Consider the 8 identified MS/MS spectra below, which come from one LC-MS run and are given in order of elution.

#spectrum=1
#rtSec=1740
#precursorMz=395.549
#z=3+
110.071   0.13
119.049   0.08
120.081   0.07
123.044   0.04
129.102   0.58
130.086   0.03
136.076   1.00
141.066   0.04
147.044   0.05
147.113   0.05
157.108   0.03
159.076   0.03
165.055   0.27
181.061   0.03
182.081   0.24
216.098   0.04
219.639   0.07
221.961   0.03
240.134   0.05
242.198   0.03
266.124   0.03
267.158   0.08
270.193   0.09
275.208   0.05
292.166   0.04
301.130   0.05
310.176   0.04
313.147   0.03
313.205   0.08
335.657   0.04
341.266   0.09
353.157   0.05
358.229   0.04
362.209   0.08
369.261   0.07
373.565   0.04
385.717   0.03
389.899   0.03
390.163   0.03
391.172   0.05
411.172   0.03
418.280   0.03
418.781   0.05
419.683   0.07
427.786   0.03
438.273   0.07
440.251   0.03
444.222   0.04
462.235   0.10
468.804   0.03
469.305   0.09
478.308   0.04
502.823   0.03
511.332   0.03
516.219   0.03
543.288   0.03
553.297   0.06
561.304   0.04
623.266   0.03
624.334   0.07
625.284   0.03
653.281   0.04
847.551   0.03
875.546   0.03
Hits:
  GEKFVADYKK (very high, 99%)
Mods: none
Intensity explained: 48%
Cleavages seen: 6 of 9
Residues the ladder does not order: G1-F4
Matched peaks: 147.11 y1+, 275.21 y2+, 438.27 y3+, 219.64 y3++, 553.30 y4+, 624.33 y5+, 362.21 y6++, 462.24 b4+, 561.30 b5+, 129.10 y1-H2O+, 130.09 y1-NH3+, 444.22 b4-H2O+, 543.29 b5-H2O+, 159.08 a2+, 120.08 imm F, 136.08 imm Y

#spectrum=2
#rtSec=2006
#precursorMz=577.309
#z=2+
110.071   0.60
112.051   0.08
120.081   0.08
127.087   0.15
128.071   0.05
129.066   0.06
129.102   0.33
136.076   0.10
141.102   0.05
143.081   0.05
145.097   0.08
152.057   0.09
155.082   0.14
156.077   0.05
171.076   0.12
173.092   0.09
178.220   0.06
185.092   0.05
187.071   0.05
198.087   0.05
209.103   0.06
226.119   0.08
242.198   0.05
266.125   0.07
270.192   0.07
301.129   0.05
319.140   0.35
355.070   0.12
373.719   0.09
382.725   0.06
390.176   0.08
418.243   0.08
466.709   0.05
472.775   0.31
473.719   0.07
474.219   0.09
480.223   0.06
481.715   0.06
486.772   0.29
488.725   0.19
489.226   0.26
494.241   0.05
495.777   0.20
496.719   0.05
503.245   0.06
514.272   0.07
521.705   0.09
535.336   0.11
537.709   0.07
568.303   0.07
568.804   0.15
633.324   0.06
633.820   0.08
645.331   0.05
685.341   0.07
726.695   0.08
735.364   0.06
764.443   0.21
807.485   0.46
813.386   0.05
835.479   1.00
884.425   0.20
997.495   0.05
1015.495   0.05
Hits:
  RLPPATQAHY (very high, 99%)
Mods: none
Intensity explained: 52%
Cleavages seen: 5 of 9
Residues the ladder does not order: R1-L2, P3-A5, T6-Q7
Matched peaks: 319.14 y2+, 390.18 y3+, 884.43 y8+, 270.19 b2+, 535.34 b5+, 764.44 b7+, 382.73 b7++, 835.48 b8+, 418.24 b8++, 486.77 b9++, 301.13 y2-H2O+, 373.72 b7-H2O++, 242.20 a2+, 807.49 a8+, 568.30 parent-H2O++, 145.10 internal AT-CO, 155.08 internal AT-H2O, 173.09 internal AT, 209.10 internal AH, 110.07 imm H, 136.08 imm Y

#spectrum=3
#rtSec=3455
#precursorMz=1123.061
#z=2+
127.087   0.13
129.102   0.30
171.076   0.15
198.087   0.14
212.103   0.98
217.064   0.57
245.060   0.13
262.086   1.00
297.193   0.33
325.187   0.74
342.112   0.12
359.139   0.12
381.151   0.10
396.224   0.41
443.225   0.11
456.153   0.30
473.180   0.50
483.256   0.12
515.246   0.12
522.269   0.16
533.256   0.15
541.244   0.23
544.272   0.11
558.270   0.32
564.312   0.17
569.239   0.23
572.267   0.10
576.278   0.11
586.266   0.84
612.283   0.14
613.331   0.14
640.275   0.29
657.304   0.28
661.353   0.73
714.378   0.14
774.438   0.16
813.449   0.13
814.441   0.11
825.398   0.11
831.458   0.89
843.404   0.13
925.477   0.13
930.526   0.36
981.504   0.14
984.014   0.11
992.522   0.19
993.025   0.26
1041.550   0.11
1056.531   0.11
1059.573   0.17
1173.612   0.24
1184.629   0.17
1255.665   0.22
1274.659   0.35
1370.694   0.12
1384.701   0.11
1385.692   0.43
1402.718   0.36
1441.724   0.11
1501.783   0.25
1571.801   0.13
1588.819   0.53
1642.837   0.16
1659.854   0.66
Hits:
  M[Oxidation]NPNIASVQTNEVGLKQADTV (very high, 99%)
Mods: oxidation on M1
Intensity explained: 78%
Cleavages seen: 15 of 20
Residues the ladder does not order: M1-N2, Q17-V21
Matched peaks: 533.26 y5+, 661.35 y6+, 774.44 y7+, 831.46 y8+, 930.53 y9+, 1059.57 y10+, 1173.61 y11+, 1274.66 y12+, 1402.72 y13+, 1501.78 y14+, 1588.82 y15+, 1659.85 y16+, 992.52 y19++, 262.09 b2+, 359.14 b3+, 473.18 b4+, 586.27 b5+, 657.30 b6+, 843.40 b8+, 515.25 y5-H2O+, 813.45 y8-H2O+, 1041.55 y10-H2O+, 1384.70 y13-H2O+, 1385.69 y13-NH3+, 1571.80 y15-NH3+, 1642.84 y16-NH3+, 984.01 y19-NH3++, 198.09 b2-CH4SO+, 245.06 b2-NH3+, 342.11 b3-NH3+, 456.15 b4-NH3+, 522.27 b5-CH4SO+, 569.24 b5-NH3+, 640.28 b6-NH3+, 825.40 b8-H2O+, 558.27 a5+, 212.10 internal NP, 325.19 internal PNI, 396.22 internal PNIA, 443.23 internal VQTN, 483.26 internal PNIAS, 993.03 y19++ 13C

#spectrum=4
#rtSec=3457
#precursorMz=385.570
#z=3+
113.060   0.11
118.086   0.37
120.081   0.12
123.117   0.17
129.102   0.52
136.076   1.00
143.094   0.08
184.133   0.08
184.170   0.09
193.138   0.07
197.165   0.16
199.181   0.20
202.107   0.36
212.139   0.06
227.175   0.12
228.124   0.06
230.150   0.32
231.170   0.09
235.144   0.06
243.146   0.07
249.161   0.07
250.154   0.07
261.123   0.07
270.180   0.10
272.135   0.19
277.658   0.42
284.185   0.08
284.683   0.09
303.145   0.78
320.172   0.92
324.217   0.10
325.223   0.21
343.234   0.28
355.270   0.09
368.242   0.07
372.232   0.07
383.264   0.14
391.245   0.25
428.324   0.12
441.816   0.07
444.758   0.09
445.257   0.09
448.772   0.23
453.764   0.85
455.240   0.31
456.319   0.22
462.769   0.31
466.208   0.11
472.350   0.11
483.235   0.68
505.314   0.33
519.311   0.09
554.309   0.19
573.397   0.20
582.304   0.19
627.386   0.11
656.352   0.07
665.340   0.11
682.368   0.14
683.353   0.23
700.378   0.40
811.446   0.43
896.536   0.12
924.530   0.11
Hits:
  YRYVTKLLV (very high, 99%)
Mods: none
Intensity explained: 62%
Cleavages seen: 7 of 8
Residues the ladder does not order: Y1-R2
Matched peaks: 118.09 y1+, 231.17 y2+, 472.35 y4+, 573.40 y5+, 320.17 b2+, 483.24 b3+, 582.30 b4+, 683.35 b5+, 811.45 b6+, 924.53 b7+, 462.77 b7++, 519.31 b8++, 303.15 b2-NH3+, 466.21 b3-NH3+, 665.34 b5-H2O+, 453.76 b7-H2O++, 455.24 a3+, 554.31 a4+, 896.54 a7+, 199.18 internal LL-CO, 212.14 internal TK-H2O, 227.18 internal LL, 230.15 internal TK, 325.22 internal TKL-H2O, 343.23 internal TKL, 355.27 internal KLL, 456.32 internal TKLL, 136.08 imm Y

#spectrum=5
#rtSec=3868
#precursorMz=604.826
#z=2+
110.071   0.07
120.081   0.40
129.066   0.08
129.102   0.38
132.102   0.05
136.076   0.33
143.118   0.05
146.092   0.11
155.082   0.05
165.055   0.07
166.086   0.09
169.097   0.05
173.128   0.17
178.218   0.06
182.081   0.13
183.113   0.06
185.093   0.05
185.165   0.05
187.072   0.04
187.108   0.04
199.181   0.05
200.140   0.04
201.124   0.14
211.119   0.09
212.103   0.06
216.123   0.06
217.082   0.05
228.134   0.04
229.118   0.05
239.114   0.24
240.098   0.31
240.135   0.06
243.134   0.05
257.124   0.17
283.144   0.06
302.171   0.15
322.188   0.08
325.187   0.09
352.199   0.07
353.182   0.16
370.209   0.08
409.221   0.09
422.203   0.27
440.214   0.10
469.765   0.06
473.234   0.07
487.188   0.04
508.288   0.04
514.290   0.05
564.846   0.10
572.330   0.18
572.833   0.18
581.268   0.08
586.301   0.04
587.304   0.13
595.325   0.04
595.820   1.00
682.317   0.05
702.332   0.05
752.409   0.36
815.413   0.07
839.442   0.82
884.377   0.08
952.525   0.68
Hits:
  QQLSFPVRAY (very high, 99%)
Mods: none
Intensity explained: 61%
Cleavages seen: 6 of 9
Residues the ladder does not order: F5-P6, R8-A9
Matched peaks: 182.08 y1+, 409.22 y3+, 508.29 y4+, 752.41 y6+, 839.44 y7+, 952.53 y8+, 257.12 b2+, 370.21 b3+, 514.29 b9++, 239.11 b2-H2O+, 240.10 b2-NH3+, 352.20 b3-H2O+, 353.18 b3-NH3+, 440.21 b4-NH3+, 586.30 b5-H2O+, 469.77 b8-H2O++, 595.82 parent-H2O++, 173.13 internal LS-CO, 183.11 internal LS-H2O, 201.12 internal LS, 120.08 imm F, 136.08 imm Y

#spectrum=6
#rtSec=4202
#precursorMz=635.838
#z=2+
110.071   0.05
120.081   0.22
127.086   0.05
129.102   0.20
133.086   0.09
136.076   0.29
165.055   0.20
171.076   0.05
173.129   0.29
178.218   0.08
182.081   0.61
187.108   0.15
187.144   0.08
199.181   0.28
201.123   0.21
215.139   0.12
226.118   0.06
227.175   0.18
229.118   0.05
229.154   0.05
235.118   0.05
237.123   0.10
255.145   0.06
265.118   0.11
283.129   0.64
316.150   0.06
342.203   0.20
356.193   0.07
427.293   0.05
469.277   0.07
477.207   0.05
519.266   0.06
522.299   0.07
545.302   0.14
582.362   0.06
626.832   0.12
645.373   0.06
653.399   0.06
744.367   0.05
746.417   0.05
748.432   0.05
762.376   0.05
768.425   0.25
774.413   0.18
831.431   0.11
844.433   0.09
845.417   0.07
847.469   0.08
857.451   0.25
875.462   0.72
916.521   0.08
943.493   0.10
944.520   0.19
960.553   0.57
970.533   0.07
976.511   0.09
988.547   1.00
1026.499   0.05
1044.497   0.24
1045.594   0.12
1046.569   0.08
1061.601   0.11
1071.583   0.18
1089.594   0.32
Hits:
  LLFRDETLTY (very high, 99%)
Mods: none
Intensity explained: 63%
Cleavages seen: 6 of 9
Residues the ladder does not order: F3-D5
Matched peaks: 182.08 y1+, 283.13 y2+, 1044.50 y8+, 227.18 b2+, 645.37 b5+, 774.41 b6+, 875.46 b7+, 988.55 b8+, 1089.59 b9+, 545.30 b9++, 265.12 y2-H2O+, 857.45 b7-H2O+, 970.53 b8-H2O+, 1071.58 b9-H2O+, 199.18 a2+, 746.42 a6+, 847.47 a7+, 960.55 a8+, 1061.60 a9+, 626.83 parent-H2O++, 187.14 internal TL-CO, 215.14 internal TL, 120.08 imm F, 136.08 imm Y

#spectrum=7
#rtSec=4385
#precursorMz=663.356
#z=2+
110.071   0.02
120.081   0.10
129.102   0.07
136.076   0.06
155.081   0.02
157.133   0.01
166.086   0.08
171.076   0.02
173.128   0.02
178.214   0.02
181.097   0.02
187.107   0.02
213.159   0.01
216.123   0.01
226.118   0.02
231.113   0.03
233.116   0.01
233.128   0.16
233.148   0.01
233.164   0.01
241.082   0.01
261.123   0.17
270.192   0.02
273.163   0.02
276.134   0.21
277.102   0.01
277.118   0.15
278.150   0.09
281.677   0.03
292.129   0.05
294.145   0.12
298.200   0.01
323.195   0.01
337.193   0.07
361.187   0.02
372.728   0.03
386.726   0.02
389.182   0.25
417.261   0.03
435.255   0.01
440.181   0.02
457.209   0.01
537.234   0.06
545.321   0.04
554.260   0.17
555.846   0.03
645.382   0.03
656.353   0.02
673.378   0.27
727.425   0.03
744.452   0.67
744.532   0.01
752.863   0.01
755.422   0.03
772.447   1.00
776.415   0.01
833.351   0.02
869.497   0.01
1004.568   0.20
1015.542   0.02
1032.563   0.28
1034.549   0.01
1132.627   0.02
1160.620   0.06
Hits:
  RLFQQVPYQF (very high, 99%)
Mods: none
Intensity explained: 87%
Cleavages seen: 8 of 9
Residues the ladder does not order: R1-L2
Matched peaks: 166.09 y1+, 294.15 y2+, 457.21 y3+, 554.26 y4+, 270.19 b2+, 417.26 b3+, 545.32 b4+, 673.38 b5+, 337.19 b5++, 772.45 b6+, 386.73 b6++, 869.50 b7+, 435.26 b7++, 1032.56 b8+, 1160.62 b9+, 276.13 y2-H2O+, 277.12 y2-NH3+, 440.18 y3-NH3+, 537.23 y4-NH3+, 656.35 b5-NH3+, 755.42 b6-NH3+, 1015.54 b8-NH3+, 645.38 a5+, 744.45 a6+, 1004.57 a8+, 1132.63 a9+, 233.13 internal PY-CO, 261.12 internal PY, 292.13 internal YQ, 389.18 internal PYQ, 120.08 imm F, 136.08 imm Y

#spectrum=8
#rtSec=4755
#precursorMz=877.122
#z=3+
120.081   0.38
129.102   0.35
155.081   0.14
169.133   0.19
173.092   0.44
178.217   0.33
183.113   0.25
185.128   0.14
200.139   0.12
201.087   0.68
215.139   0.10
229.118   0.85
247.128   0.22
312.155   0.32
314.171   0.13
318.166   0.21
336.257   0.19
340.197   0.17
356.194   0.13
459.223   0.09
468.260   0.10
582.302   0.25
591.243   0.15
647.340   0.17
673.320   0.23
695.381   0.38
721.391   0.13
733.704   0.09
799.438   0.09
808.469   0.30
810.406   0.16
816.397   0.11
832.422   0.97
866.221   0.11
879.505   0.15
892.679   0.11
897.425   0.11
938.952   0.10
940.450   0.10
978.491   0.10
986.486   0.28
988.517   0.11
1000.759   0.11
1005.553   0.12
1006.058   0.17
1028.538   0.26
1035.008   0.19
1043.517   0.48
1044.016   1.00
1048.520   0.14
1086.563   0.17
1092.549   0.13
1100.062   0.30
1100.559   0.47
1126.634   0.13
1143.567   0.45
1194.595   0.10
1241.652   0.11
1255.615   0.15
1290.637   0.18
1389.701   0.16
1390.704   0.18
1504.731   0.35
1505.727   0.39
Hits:
  KIEFEGQPVDFVDPNKQNLIAEV (very high, 99%)
Mods: none
Intensity explained: 61%
Cleavages seen: 13 of 22
Residues the ladder does not order: K1-I2, E3-E5, G6-Q7, P8-V9, P14-Q17, E22-V23
Matched peaks: 247.13 y2+, 318.17 y3+, 1194.60 y21++, 647.34 b5+, 832.42 b7+, 1028.54 b9+, 1143.57 b10+, 1290.64 b11+, 1389.70 b12+, 1504.73 b13+, 986.49 b17++, 1043.52 b18++, 1100.06 b19++, 229.12 y2-H2O+, 1035.01 b18-NH3++, 312.16 internal PVD, 314.17 internal IAE, 340.20 internal PNK, 356.19 internal QNL, 459.22 internal PVDF, 468.26 internal PNKQ, 582.30 internal PNKQN, 673.32 internal PVDFVD, 695.38 internal PNKQNL, 120.08 imm F, 1044.02 b18++ 13C, 1100.56 b19++ 13C, 1390.70 b12+ 13C, 1505.73 b13+ 13C

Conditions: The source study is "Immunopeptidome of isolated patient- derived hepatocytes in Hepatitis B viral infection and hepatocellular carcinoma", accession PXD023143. The sample originates from Homo sapiens. Experimental condition: extract: HLA-I bound peptides (immunoprecipitation). The peptides were analyzed without enzymatic digestion. Spectra were recorded on Orbitrap Fusion Lumos using HCD fragmentation.